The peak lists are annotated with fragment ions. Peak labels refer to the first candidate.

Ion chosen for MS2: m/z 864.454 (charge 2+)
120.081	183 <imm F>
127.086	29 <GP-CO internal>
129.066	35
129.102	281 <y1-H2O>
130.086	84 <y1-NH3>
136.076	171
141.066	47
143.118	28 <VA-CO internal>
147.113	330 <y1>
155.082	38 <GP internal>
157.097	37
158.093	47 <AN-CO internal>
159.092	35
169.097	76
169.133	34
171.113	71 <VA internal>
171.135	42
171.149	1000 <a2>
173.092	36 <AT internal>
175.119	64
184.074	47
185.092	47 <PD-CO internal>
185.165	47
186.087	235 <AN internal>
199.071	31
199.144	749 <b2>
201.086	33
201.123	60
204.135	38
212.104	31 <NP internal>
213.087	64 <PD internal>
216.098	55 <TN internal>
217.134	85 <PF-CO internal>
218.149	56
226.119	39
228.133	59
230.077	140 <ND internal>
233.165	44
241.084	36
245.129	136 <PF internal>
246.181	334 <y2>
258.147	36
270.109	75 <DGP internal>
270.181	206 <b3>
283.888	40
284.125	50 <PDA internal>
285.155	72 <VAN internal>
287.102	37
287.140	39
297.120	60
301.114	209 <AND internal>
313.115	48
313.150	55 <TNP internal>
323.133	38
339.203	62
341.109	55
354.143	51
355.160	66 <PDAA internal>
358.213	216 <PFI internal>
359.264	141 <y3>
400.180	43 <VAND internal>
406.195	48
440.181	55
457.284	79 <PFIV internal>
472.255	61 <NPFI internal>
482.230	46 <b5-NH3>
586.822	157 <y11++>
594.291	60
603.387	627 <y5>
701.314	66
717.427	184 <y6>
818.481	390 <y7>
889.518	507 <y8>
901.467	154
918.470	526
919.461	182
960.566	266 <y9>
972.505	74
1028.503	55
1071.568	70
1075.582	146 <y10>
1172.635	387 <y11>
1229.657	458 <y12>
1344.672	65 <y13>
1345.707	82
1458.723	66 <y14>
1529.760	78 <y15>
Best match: VVANDGPDAATNPFIVK (high, 99%)
Mods: none
Formula: C77H122N20O25
Matched intensity: 75%
Bonds covered: 14 of 16
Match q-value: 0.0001

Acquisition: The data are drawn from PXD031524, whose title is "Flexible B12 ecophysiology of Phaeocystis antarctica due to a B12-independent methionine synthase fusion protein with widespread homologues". Species: Phaeocystis antarctica. Peptides were generated by digestion with trypsin. The instrument was Q Exactive.